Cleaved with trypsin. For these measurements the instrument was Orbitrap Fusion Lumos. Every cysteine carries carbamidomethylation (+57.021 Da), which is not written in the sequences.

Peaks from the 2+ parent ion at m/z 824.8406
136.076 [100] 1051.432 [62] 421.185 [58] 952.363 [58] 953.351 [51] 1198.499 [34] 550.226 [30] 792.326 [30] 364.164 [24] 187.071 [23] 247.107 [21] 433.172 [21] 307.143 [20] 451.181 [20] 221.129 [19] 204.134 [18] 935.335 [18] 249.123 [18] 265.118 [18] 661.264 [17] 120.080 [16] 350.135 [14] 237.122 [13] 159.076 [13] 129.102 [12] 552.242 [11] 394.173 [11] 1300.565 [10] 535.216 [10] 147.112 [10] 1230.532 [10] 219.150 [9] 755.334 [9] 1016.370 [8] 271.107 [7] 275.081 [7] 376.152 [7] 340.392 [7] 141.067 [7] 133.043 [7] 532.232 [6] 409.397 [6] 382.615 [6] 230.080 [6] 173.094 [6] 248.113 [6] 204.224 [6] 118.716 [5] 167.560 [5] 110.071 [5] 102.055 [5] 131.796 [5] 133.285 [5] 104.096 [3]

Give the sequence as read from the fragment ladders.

The precursor at m/z 824.8406 with charge 2+ has a neutral mass of 1647.667 Da.

y series, reading in from the C-terminus, initial value water plus a proton (19.018):
y1 147.112: +128.094 = K
y2 204.134: +57.022 = G
y3 364.164: +160.030 = C(+57.02)
y4 421.185: +57.021 = G
y5 550.226: +129.041 = E
y7 792.326: +242.100 = a gap that fits N + Q (order open)
y8 952.363: +160.037 = C(+57.02)
y9 1051.432: +99.069 = V
y10 1198.499: +147.067 = F
The gap from the last y ion to the whole peptide (MH+) is 450.17, which corresponds to a gap that this step does not resolve

b fragments, read from the N-terminus, starting with one proton (1.007):
b? 187.071: +186.064 = a gap that fits W, or A + D, or E + G (order open)
b? 350.135: +163.064 = Y
b? 451.181: +101.046 = T

That gives [186.064 Da]YTFVC[242.100 Da]EGCGK; these steps do not settle the rest.

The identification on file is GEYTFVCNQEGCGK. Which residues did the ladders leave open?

GE accounts for the 186.064 gap (calc. 186.064).
NQ accounts for the 242.100 gap (calc. 242.102).
Total: 1647.666 Da calculated, 1647.667 Da from the precursor.

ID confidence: confident
Explained peaks: 102.055 immonium E | 120.080 immonium F | 129.102 y_1-H2O | 133.043 immonium C(cam) | 136.076 immonium Y | 147.112 y_1 | 159.076 a_2 | 187.071 b_2 | 204.134 y_2 | 221.129 internal TF-CO | 237.122 internal YT-CO | 247.107 internal YT-H2O | 249.123 internal TF | 265.118 internal YT | 275.081 internal CN | 350.135 b_3 | 364.164 y_3 | 421.185 y_4 | 433.172 b_4-H2O | 451.181 b_4 | 550.226 y_5 | 661.264 y_6-NH3 | 792.326 y_7 | 935.335 y_8-NH3 | 952.363 y_8 | 1051.432 y_9 | 1198.499 y_10